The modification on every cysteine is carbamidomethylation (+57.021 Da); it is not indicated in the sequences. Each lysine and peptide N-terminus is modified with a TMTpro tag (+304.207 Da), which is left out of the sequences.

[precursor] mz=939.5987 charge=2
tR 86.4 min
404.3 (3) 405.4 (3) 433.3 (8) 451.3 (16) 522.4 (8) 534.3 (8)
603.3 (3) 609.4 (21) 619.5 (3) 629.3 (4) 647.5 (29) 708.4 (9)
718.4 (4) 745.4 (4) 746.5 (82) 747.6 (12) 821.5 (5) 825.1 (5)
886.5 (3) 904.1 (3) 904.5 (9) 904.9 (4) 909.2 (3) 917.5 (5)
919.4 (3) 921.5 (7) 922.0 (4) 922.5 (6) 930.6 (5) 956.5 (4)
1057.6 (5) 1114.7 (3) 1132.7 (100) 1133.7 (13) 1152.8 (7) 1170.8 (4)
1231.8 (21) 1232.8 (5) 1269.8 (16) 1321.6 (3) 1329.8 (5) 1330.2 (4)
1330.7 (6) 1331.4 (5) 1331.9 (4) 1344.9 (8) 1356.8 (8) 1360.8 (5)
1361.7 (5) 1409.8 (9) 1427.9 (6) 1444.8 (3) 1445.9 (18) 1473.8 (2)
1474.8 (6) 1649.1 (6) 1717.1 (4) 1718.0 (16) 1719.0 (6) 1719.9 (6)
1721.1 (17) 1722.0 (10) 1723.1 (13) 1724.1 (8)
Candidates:
* QTIVPLTIVSAK 99%
PTMs: only the fixed ones; Molecular formula: C74[13C]14H154N16[15N]4O23
Fragment annotation: {"a1": 405.4, "b1": 433.3, "y1": 451.3, "y2": 522.4, "b2": 534.3, "y3": 609.4, "a3": 619.5, "b3-H2O": 629.3, "b3": 647.5, "y4": 708.4, "a4": 718.4, "b4": 746.5, "b4 isotope": 747.6, "y5": 821.5, "parent-H2O^2+": 930.6, "b6": 956.5, "b7": 1057.6, "y8-H2O": 1114.7, "y8": 1132.7, "y8 isotope": 1133.7, "b8-H2O": 1152.8, "b8": 1170.8, "y9": 1231.8, "y9 isotope": 1232.8, "b9": 1269.8, "y10": 1344.9, "b10": 1356.8, "b11-H2O": 1409.8, "y11": 1445.9}

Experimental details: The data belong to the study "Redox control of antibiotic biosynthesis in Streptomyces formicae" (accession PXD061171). Sample: Streptomyces formicae. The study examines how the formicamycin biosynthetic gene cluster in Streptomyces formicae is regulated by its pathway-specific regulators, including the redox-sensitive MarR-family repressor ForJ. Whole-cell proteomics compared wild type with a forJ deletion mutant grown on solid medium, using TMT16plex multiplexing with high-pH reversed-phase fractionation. Sample details: material: whole-cell biomass; medium: SFM agar; time: 5 days growth. The protein sample was treated with trypsin for digestion. Instrument used: Orbitrap Eclipse. Fragmentation used: CID. Fragment masses are of low resolution, good to about 0.5 m/z.